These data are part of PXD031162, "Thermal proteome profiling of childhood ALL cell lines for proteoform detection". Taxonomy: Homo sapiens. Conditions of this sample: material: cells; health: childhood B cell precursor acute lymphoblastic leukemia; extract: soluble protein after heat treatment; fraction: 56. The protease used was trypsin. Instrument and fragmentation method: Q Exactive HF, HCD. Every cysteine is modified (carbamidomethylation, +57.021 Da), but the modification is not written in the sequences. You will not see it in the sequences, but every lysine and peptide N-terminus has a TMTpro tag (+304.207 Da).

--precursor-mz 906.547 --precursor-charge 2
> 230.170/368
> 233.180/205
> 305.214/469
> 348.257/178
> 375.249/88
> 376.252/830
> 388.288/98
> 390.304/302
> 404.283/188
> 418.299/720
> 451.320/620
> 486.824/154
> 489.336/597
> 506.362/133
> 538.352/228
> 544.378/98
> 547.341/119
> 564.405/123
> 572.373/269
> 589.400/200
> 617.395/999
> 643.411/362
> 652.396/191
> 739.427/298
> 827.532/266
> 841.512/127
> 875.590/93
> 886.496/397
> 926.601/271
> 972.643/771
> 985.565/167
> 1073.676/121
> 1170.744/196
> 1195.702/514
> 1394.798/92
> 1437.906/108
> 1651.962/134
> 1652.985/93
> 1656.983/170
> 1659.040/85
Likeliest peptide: LAQPLVFSNSK
Estimated probability: 0.99
Modified residues: only the fixed ones; Chemical formula: C71[13C]14H140N16[15N]4O22; Theoretical neutral mass: 1811.0802 Da; Intensity explained: 56%; Cleavages seen: 9 of 10; Protein's organism: Homo sapiens; Measured neutral mass: 1811.079 Da; Peptide ends: one end was not made by the enzyme
Peaks accounted for: 617.40: b3; 418.30: b1; 451.32: y1; 489.34: b2; 1195.70: y8; 305.21: whole tag; 886.50: y5; 390.30: a1; 739.43: y4; 926.60: b6; 827.53: b5; 538.35: y2; 589.40: a3; 652.40: y3; 985.57: y6; 1073.68: b7; 1394.80: y10